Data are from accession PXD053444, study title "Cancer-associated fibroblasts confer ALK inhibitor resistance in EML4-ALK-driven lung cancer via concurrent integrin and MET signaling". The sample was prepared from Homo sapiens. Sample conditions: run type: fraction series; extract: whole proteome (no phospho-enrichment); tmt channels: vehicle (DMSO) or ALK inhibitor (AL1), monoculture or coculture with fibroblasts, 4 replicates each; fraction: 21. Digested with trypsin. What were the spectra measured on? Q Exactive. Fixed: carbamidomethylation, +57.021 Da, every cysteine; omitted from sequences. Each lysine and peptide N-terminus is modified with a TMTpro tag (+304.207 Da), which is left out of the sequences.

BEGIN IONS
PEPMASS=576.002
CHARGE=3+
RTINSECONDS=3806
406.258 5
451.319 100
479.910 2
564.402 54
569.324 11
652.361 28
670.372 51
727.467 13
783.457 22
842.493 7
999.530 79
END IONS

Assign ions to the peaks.
y1+ 451.319 | y2+ 564.402 | y3+ 727.467 | y4+ 842.493 | b1+ 406.258 | b2+ 569.324 | b3+ 670.372 | b4+ 783.457 | b6+ 999.530 | b3-H2O+ 652.361

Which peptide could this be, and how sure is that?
{"TYTLTDYLK": "secure"}

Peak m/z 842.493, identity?
The peak at m/z 842.493 comes from y4+, that is, the last 4 residues (DYLK), charge 1+.